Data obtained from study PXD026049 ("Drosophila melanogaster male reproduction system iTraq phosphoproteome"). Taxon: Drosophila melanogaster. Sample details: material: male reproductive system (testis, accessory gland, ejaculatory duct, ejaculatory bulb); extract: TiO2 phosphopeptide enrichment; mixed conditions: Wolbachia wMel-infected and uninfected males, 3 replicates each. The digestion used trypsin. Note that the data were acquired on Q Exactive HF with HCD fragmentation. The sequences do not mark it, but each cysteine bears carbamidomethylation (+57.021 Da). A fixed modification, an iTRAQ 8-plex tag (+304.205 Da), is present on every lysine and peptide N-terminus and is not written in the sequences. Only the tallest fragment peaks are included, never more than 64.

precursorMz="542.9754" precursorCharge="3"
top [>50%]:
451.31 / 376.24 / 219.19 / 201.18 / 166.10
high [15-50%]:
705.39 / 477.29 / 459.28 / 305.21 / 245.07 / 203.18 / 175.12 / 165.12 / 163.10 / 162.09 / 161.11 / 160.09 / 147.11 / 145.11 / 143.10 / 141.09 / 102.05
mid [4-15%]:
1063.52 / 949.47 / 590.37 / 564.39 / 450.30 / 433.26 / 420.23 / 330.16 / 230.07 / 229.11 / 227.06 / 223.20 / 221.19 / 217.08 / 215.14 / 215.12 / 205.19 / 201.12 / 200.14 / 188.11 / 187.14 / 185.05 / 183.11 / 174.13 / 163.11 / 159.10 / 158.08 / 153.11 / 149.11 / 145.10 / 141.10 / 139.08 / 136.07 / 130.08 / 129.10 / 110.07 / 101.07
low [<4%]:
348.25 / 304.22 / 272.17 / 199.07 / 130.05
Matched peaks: 451.31 y1 +K; 564.39 y2 +L; 376.24 b1 +A; 477.29 b2 +T; 590.37 b3 +L; 705.39 b4 +D; 949.47 b6 +ED; 1063.52 b7 +N; 459.28 b2-H2O; 348.25 a1; 330.16 int(TLD); 102.05 immonium E; 305.21 intact tag
Peptide: ATLDEDNLK
Confidence in the match: 0.99
Runners-up: none
PTMs: only the fixed ones; Elemental formula: C56[13C]14H119N17[15N]2O24; Theoretical neutral mass: 1625.9086 Da; Error: -2.6 ppm; Source protein: Heat shock 70 kDa protein cognate 4 (Hsc70-4, P11147); Residues: 551-559; Species: Drosophila melanogaster; Neutral mass: 1625.904 Da; Residues the ladder does not order: E5-D6